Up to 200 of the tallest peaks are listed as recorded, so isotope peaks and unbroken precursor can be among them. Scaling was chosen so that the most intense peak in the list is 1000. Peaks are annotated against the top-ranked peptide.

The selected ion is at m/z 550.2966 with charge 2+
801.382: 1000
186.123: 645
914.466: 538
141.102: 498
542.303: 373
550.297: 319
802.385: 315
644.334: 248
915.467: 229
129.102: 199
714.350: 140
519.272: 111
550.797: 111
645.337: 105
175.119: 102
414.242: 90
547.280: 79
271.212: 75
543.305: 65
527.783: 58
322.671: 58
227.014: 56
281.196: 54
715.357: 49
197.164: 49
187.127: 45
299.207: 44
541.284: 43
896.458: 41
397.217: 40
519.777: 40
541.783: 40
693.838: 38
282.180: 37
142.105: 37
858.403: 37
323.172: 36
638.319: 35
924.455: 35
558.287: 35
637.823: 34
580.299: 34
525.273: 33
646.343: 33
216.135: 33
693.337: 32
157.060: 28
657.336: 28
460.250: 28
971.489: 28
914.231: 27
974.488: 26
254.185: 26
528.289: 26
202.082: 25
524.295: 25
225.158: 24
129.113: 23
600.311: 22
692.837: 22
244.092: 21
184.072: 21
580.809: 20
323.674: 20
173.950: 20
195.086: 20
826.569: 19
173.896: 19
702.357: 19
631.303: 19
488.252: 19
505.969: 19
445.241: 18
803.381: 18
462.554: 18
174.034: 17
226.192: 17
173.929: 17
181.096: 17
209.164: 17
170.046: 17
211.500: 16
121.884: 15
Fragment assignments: y(8) at 801.382, y(9) at 914.466, y(5) at 542.303, precursor 2+ at 550.297, y(8) isotope at 802.385, y(9) isotope at 915.467, y(7) at 714.350, precursor 2+ isotope at 550.797, y(1) at 175.119, y(4) at 414.242, a(2) at 271.212, y(5) isotope at 543.305, b(2)-H2O at 281.196, y(7) isotope at 715.357, b(2) at 299.207, precursor-H2O 2+ at 541.284, y(9)-H2O at 896.458, y(4)-NH3 at 397.217, precursor-H2O 2+ isotope at 541.783, b(2)-NH3 at 282.180, b(5) at 558.287, y(5)-NH3 at 525.273, y(6) at 657.336, immonium R at 129.113, internal DQ at 244.092
Suggested sequence: K(+57.02)LSGDQPAAR (60%) or (+57.02)-KLSGDQPAAR (30%)
Same sequence; the site is what is uncertain.
Protein match: Treacle protein (TCOF1, Q13428); Position in protein: 1348-1357; Organism: Homo sapiens

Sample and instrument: The sample was taken from Homo sapiens. Experimental condition: treatment: bait: KAT6A-P300 fusion. Cleaved with trypsin. Fragmentation: HCD; instrument: Orbitrap Exploris 480.